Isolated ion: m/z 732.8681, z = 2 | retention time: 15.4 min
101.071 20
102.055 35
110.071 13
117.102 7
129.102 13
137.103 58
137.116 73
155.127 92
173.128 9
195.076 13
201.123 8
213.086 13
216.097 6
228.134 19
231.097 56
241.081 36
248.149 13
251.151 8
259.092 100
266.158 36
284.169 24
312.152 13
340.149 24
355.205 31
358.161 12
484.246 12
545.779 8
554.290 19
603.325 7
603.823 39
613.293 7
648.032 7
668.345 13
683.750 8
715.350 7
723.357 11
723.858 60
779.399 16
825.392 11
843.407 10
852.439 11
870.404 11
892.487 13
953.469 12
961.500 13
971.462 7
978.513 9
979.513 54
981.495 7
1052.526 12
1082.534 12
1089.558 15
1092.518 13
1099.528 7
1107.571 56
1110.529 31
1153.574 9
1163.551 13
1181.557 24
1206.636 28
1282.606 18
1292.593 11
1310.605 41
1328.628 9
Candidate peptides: {"EEVQSLR(+10.01)EEAEK(+8.01)": "99%"}
Mods: a heavy SILAC label on R7 and a heavy SILAC label on K12 | Calculated mass: 1463.7223 Da | Bond coverage: 11 of 11 | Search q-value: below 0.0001 | Source protein: Nuclear mitotic apparatus protein 1 (NUMA1, Q14980) | Location: 1292-1303 | Species: Homo sapiens | Neutral mass: 1463.722 Da
Ions assigned:
101.071 20 imm. Q
102.055 35 a1
110.071 13 none
117.102 7 none
129.102 13 none
137.103 58 none
137.116 73 y1-H2O
155.127 92 y1
173.128 9 internal-SL-CO
195.076 13 none
201.123 8 internal-SL
213.086 13 none
216.097 6 internal-QS
228.134 19 internal-VQ
231.097 56 a2
241.081 36 b2-H2O
248.149 13 none
251.151 8 none
259.092 100 b2
266.158 36 y2-H2O
284.169 24 y2
312.152 13 none
340.149 24 b3-H2O
355.205 31 y3
358.161 12 b3
484.246 12 y4
545.779 8 y9-NH3^2+
554.290 19 y9^2+
603.325 7 none
603.823 39 y10^2+
613.293 7 y5
648.032 7 none
668.345 13 y11^2+
683.750 8 none
715.350 7 none
723.357 11 none
723.858 60 precursor-H2O^2+
779.399 16 y6
825.392 11 none
843.407 10 none
852.439 11 b7
870.404 11 none
892.487 13 y7
953.469 12 none
961.500 13 y8-H2O
971.462 7 none
978.513 9 none
979.513 54 y8
981.495 7 none
1052.526 12 none
1082.534 12 a9
1089.558 15 y9-H2O
1092.518 13 b9-H2O
1099.528 7 none
1107.571 56 y9
1110.529 31 b9
1153.574 9 a10
1163.551 13 b10-H2O
1181.557 24 b10
1206.636 28 y10
1282.606 18 a11
1292.593 11 b11-H2O
1310.605 41 b11
1328.628 9 none

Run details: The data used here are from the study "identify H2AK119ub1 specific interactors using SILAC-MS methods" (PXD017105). The sample under study is from Homo sapiens. The study seeks nuclear proteins that bind specifically to nucleosomes carrying H2A lysine 119 monoubiquitination. Immobilised unmodified H2A or H2AK119ub1 mononucleosomes were incubated with SILAC light or heavy 293T nuclear extracts, and the pull-downs were combined and analysed in forward and label-swapped reverse experiments, each in duplicate. SILAC-labelled 293T nuclear extract; pull-down with biotinylated H2A or H2AK119ub1 mononucleosomes on streptavidin beads; light and heavy eluates combined, in-gel digested; nano-LC-MS/MS on Easy nLC 1000 with Q Exactive. The sample: strain: HEK293T; material: nuclear extract pull-down; extract: mononucleosome pull-down, in-gel digest; bait: H2AK119ub1 mononucleosome and unmodified H2A mononucleosome mixed. Peptides were produced with trypsin as the protease. Instrument: Q Exactive; fragmentation: HCD.